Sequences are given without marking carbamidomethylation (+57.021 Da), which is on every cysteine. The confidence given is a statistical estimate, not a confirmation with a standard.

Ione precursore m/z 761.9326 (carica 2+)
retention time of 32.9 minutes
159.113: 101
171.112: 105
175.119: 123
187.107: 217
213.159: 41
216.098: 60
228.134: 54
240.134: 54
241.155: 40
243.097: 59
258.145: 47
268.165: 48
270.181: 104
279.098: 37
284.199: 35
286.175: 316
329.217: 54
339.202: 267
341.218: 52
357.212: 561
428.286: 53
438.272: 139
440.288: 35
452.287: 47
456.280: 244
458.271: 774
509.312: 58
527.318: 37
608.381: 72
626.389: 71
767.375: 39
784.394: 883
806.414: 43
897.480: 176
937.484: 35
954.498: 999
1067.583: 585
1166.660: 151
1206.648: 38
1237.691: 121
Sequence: SVVAVIGLPNDPSVR
Certainty: near certain, 99%
Precursor mass error: -0.6 ppm; Cleavages seen: 9 of 14; Stretches of unproven order: S1-V2, P9-D11, P12-V14
Peak annotations:
m/z 159.113: a2
m/z 171.112: int(VA)
m/z 175.119: y1
m/z 187.107: b2
m/z 213.159: int(VI)
m/z 268.165: b3-H2O
m/z 270.181: int(VVA)
m/z 284.199: int(AVI)
m/z 286.175: b3
m/z 329.217: a4
m/z 339.202: b4-H2O
m/z 341.218: int(AVIG)
m/z 357.212: b4
m/z 428.286: a5
m/z 438.272: b5-H2O
m/z 456.280: b5
m/z 458.271: y4
m/z 608.381: b7-H2O
m/z 626.389: b7
m/z 767.375: y7-NH3
m/z 784.394: y7
m/z 897.480: y8
m/z 954.498: y9
m/z 1067.583: y10
m/z 1166.660: y11
m/z 1237.691: y12

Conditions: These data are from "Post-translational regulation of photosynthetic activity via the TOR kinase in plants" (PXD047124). The biological source of the sample is Nicotiana benthamiana. Sample details: material: leaf; treatment: biotin labelling; time: 2 h; extract: streptavidin enrichment of biotinylated proteins. The peptides come from proteins digested with trypsin. Tandem mass spectra were obtained on Q Exactive by means of HCD fragmentation.